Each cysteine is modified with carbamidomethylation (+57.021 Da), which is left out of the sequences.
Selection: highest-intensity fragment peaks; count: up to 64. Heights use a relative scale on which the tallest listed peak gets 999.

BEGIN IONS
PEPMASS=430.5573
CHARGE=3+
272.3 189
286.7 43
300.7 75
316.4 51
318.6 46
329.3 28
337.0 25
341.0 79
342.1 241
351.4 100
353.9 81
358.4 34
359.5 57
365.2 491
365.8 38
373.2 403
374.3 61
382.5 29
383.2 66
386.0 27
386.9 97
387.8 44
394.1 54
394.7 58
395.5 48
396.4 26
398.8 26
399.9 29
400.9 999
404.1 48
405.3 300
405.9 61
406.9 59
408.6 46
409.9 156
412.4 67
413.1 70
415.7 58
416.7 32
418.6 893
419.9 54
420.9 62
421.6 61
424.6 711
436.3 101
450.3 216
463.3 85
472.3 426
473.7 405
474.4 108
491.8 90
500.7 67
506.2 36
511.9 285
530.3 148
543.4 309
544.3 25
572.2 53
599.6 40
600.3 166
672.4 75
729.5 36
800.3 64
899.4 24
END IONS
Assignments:
mz,ion
272.3,y2 +PR
373.2,y3 +T
472.3,y4 +V
543.4,y5 +A
672.4,y6 +E
405.3,y7^2+ +H
473.7,y8^2+ +H
530.3,y9^2+ +I
353.9,y9^3+
409.9,b7^2+
463.3,b4-H2O
600.3,b5-H2O
365.2,b6-H2O^2+
400.9,b7-H2O^2+
450.3,b8-H2O^2+
424.6,precursor-H2O^3+
544.3,y5 iso1
Proposed sequence: ETIHHEAVTPR
Estimated confidence: 0.99
Competing matches: none
PTMs: none; Monoisotopic mass: 1288.6524 Da; Matched intensity: 58%; Bonds covered: 8 of 10; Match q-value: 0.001; Measured neutral mass: 1288.650 Da; Order taken from the database: E1-T2, P10-R11

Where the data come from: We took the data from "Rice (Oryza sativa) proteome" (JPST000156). Source species: Oryza sativa. The sample: material: undifferentiated cultured cells; extract: tryptic digest; fraction: IEF fraction 4. The protein sample was treated with trypsin for digestion. Recorded on LTQ Orbitrap. Fragment tolerance: 0.5 m/z.